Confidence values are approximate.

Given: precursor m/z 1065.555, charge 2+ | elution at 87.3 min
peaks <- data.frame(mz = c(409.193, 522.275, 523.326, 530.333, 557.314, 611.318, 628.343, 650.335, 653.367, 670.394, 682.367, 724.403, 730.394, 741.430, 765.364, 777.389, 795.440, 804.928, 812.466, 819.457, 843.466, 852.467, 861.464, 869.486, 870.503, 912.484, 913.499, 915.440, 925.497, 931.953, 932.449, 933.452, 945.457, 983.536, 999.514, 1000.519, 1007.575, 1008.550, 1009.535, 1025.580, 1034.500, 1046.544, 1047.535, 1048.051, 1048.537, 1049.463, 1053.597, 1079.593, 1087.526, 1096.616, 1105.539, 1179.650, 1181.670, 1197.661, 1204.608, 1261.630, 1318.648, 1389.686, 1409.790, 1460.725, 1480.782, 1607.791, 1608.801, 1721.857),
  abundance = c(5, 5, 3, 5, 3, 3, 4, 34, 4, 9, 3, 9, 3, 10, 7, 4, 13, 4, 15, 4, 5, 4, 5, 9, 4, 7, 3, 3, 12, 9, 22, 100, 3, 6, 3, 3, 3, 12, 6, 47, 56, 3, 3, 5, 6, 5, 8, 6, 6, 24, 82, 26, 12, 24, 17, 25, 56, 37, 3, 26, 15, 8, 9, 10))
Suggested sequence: LPVVNFAAGGVATPADGALMMK
Probability correct: 0.99
Other possibilities: none found
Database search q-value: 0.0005
Observed mass: 2129.095 Da
Residues the ladder does not order: L1-N5, P14-A15, G17-A18, M20-K22
Peak assignments: 409.193 y3; 522.275 y4; 523.326 b5; 628.343 internal PVVNFA; 650.335 y6; 653.367 b6-NH3; 670.394 b6; 724.403 b7-NH3; 741.430 b7; 765.364 y7; 795.440 b8-NH3; 812.466 b8; 852.467 b9-NH3; 869.486 b9; 915.440 y9-H2O; 933.452 y9; 1007.575 b11-H2O; 1008.550 b11-NH3; 1025.580 b11; 1034.500 y10; 1079.593 b12-NH3; 1087.526 y11-H2O; 1096.616 b12; 1105.539 y11; 1179.650 b13-H2O; 1197.661 b13; 1204.608 y12; 1261.630 y13; 1318.648 y14; 1389.686 y15; 1460.725 y16; 1480.782 b16; 1607.791 y17; 1608.801 y17 iso1

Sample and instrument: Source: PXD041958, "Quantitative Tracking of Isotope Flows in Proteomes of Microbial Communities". The study develops a proteomic stable isotope probing method that identifies and quantifies 15N incorporation into thousands of proteins from microbial community samples. It was validated with acid mine drainage biofilm standards of known 15N enrichment and then used to follow 15N flow from established into regrowing biofilms over time. These runs are repeat injections of one dynamic SIP sample at the first time point. Experimental condition: organism: acid mine drainage microbial community; material: biofilm; time: time point 0; setting: laboratory bioreactor, 40 °C, aerobic. Enzyme used for proteolysis: trypsin. Which instrument and fragmentation? LTQ Orbitrap Velos and CID.